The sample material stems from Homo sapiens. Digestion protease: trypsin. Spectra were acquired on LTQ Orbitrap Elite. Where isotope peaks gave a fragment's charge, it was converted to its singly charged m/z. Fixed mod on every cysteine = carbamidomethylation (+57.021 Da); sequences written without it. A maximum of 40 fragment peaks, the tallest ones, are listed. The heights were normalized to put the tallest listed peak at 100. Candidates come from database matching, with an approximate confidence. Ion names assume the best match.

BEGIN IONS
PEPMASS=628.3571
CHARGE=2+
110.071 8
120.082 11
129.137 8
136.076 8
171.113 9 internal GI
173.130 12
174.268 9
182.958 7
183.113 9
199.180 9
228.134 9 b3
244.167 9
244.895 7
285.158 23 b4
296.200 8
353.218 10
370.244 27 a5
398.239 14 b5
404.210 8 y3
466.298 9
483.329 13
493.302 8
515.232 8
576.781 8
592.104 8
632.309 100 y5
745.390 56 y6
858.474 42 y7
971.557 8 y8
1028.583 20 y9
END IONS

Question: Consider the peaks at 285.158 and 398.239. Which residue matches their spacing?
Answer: The gap comes to 113.081. The residue that fits is leucine or isoleucine (L/I), residue mass 113.084.

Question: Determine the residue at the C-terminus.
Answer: K = lysine.

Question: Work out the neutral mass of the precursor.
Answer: (m/z − 1.00728) × 2 = 1254.700 Da.

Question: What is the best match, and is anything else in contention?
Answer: GGIGLLLPMQEK
Assignment confidence: 0.99

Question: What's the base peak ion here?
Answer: The ion at m/z 632.309 is y5, corresponding to the last 5 residues (PMQEK), charge 1+.

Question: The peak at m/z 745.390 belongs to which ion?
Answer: m/z 745.390 is labelled y6, which refers to the last 6 residues (LPMQEK), charge 1+.

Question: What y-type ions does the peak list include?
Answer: y3, y5, y6, y7, y8 and y9.

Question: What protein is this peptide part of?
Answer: Cleavage and polyadenylation specificity factor subunit 1 (CPSF1, Q10570), residues 1343 to 1354.